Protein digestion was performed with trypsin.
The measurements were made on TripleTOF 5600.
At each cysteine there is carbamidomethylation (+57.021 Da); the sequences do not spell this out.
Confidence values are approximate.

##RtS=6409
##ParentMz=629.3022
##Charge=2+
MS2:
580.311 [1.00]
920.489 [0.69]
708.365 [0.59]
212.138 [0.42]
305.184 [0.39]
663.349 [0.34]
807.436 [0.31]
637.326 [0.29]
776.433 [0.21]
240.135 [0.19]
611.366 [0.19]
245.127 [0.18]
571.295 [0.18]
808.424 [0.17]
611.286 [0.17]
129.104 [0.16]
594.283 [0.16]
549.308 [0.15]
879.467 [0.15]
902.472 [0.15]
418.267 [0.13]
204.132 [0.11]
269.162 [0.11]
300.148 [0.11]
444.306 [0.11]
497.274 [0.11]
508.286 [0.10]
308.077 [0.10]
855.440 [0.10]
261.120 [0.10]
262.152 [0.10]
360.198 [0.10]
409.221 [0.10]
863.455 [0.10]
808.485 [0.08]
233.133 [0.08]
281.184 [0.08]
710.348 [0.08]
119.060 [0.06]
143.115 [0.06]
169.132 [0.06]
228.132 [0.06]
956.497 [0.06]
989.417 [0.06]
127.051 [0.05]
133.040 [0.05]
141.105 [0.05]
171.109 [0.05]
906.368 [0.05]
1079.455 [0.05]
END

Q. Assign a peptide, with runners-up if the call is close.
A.
1. GS(ph)LGSLNMITGK, 98%

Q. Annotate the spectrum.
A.
* 580.311 = parent-H3PO4++
* 920.489 = y9+
* 305.184 = y3+
* 663.349 = y6+
* 776.433 = y7+
* 240.135 = b3-H3PO4+
* 549.308 = y5+
* 902.472 = y9-H2O+
* 418.267 = y4+
* 204.132 = y2+
* 497.274 = b6-H3PO4+
* 508.286 = y10-H2O++
* 855.440 = b9-H3PO4+
* 863.455 = y8+
* 228.132 = internal-LN
* 956.497 = b10-H3PO4+
* 127.051 = b2-H3PO4+